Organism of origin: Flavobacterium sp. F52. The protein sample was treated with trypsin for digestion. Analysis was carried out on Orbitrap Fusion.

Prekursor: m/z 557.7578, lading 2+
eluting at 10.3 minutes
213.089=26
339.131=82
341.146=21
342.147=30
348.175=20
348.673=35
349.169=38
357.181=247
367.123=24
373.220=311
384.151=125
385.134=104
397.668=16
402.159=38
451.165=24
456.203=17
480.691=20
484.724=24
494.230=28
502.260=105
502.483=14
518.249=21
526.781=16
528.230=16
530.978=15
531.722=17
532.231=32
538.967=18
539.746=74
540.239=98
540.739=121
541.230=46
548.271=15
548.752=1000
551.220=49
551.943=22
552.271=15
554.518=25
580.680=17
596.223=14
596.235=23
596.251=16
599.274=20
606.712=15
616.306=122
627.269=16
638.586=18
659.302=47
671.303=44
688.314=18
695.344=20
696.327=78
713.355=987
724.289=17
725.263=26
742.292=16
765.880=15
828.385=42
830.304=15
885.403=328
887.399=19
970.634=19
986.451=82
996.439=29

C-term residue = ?
Arginine (R).

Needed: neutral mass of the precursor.
1113.501 Da, which is the difference m/z − 1.00728 multiplied by 2.

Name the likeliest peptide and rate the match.
QTGDPNEPTR - 99%

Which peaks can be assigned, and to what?
548.75: parent-18^2+, 713.36: y(6), 885.40: y(8), 373.22: y(3), 357.18: y(6)^2+, 384.15: b(4)-18, 616.31: y(5), 502.26: y(4), 385.13: b(4)-17, 986.45: y(9), 696.33: y(6)-17, 828.39: y(7), 402.16: b(4), 348.67: y(6)-17^2+, 725.26: b(7)-17, 213.09: b(2)-17, 484.72: y(9)-18^2+, 596.24: b(6)-17, 341.15: int. PNE, 599.27: y(5)-17, 348.18: y(6)-18^2+, 695.34: y(6)-18, 724.29: b(7)-18, 742.29: b(7)

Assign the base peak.
The peak at m/z 548.752 comes from parent-18^2+, that is, the whole peptide after loss of water.

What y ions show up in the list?
y3, y4, y5, y6, y7, y8 and y9.

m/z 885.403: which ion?
m/z 885.403 corresponds to y(8), i.e. the last 8 residues (GDPNEPTR), charge 1+.

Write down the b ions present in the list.
b4 and b7.